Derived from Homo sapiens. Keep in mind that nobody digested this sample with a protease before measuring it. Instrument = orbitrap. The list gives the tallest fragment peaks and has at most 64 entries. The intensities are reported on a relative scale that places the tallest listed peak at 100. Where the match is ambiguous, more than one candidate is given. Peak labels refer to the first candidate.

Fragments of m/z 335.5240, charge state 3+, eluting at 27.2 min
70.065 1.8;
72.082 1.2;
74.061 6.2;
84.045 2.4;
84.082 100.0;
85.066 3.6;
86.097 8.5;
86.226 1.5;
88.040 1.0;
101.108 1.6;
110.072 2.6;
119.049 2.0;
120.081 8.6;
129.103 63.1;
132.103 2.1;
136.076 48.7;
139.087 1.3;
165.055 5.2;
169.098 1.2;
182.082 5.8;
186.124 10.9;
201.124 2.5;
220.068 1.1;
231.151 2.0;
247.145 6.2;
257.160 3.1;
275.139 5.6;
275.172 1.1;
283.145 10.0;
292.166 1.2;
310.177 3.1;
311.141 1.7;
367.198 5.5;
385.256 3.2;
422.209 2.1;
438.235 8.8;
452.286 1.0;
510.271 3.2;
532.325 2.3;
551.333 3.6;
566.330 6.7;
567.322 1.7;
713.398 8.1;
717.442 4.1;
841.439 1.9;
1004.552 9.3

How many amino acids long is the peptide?
Peptide length = 8 residues.

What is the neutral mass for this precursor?
The m/z less the proton mass (1.00728), all multiplied by 3, is 1003.550 Da.

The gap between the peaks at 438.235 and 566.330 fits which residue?
A residue mass of 128.095, that of lysine (K), matches the observed gap of 128.095.

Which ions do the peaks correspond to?
182.082 y1, 310.177 y2, 367.198 y3, 438.235 y4, 566.330 y5, 713.398 y6, 292.166 b2, 275.139 b2-NH3, 422.209 b3-NH3, 101.108 a1, 1004.552 prec, 257.160 KAG internal, 385.256 KAGK internal, 510.271 YFKA internal, 84.082 imm. K-NH3, 120.081 imm. F, 136.076 imm. Y

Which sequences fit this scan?
KYFKAGKY
Chance of being right: 99%

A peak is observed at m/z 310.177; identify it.
m/z 310.177 is due to y2, that is, the last 2 residues (KY), charge 1+.

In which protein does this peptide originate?
Mitochondrial import receptor subunit TOM70 (TOMM70, O94826), residues 123 to 130.

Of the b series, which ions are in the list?
b2.